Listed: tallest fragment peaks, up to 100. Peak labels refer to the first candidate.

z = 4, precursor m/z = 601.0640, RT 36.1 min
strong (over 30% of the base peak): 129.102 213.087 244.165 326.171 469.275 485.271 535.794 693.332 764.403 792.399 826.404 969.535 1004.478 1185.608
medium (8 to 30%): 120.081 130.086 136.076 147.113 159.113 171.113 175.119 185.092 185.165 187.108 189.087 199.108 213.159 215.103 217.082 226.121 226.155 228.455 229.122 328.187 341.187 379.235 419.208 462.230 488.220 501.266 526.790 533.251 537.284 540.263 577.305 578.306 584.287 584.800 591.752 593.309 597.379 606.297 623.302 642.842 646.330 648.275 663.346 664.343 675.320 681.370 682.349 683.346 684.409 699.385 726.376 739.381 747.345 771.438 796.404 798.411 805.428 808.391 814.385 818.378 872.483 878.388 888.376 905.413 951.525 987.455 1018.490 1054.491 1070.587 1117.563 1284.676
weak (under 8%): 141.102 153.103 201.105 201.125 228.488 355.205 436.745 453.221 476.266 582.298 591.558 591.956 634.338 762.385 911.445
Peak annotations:
ion	m/z
y1	147.113
y2	244.165
y4	469.275
y6	684.409
y7	771.438
y8	872.483
y8^2	436.745
y9	969.535
y9^2	485.271
y10	1070.587
y10^2	535.794
y11	1185.608
y11^2	593.309
y12	1284.676
y12^2	642.842
y13^2	699.385
y15^2	805.428
y15^3	537.284
b2	187.108
b5	577.305
b6	664.343
b7	792.399
b9	1004.478
b10	1117.563
y1-H2O	129.102
y1-NH3	130.086
y2-H2O	226.155
y9-H2O	951.525
y9-H2O^2	476.266
y10-H2O^2	526.790
y11-NH3^2	584.800
b6-H2O	646.330
b9-NH3	987.455
a2	159.113
a7	764.403
int(TP-CO)	171.113
int(PD-CO)	185.092
int(LV-CO)	185.165
int(TS)	189.087
int(TP)	199.108
int(PD)	213.087
int(LV)	213.159
int(VD)	215.103
int(DT)	217.082
int(QP)	226.121
int(PDL)	326.171
int(DLV)	328.187
int(PTSSK)	501.266
int(PDLVD)	540.263
Imm-Y	136.076
What it could be:
#1 VSYRASQPDLVDTPTSSKPQPK | almost certain, 99%
Elemental formula: C104H169N29O36
Monoisotopic mass: 2400.2285 Da
Bonds covered: 15 of 21
Organism: Homo sapiens
Observed mass: 2400.227 Da
Another precursor seems to contribute: IERPGEGSPMVDNPM(+15.99)R [z=3] - y1 175.119, y3 419.208, y4 533.251, y5 648.275, b6 682.349, y6 747.345, b8 826.404, y7 878.388, b10 1054.491

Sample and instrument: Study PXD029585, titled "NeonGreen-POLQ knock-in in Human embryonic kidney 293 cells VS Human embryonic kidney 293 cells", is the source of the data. Origin (species): Homo sapiens. Experimental condition: strain: HEK-293T; material: nuclear extract; extract: mNeonGreen-Trap immunoprecipitation. Protein digestion was performed with trypsin. Mass spectrometer Orbitrap Exploris 480, fragmentation HCD.